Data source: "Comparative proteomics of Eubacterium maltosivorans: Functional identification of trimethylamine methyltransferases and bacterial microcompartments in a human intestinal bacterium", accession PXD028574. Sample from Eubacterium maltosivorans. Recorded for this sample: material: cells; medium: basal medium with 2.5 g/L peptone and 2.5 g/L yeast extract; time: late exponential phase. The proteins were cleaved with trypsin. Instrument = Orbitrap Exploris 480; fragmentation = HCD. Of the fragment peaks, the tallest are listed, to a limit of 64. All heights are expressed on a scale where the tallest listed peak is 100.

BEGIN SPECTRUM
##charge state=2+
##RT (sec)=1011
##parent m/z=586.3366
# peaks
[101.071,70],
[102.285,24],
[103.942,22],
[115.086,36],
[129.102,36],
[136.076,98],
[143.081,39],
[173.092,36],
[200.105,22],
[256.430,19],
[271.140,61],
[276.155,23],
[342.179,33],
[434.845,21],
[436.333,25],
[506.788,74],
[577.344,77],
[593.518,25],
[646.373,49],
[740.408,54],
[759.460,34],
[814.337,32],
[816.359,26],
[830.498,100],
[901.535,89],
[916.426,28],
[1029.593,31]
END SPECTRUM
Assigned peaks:
276.155 y2
646.373 y5
759.460 y6
830.498 y7
901.535 y8
1029.593 y9
143.081 b2
271.140 b3
342.179 b4
129.102 y1-H2O
506.788 y9-NH3++
115.086 a2
200.105 internal-AQ
101.071 Imm-Q
Match: AAQAALEIKEK (confidence 99%)
Explained intensity: 59%; Bonds covered: 6 of 10; Protein match: Pyruvate, phosphate dikinase (CPZ25_001755, A0A4V1GLK3); Location: 865-875; Species: Eubacterium maltosivorans; Measured neutral mass: 1170.659 Da; Cleavage: one end was not made by the enzyme; Order taken from the database: E7-K9, E10-K11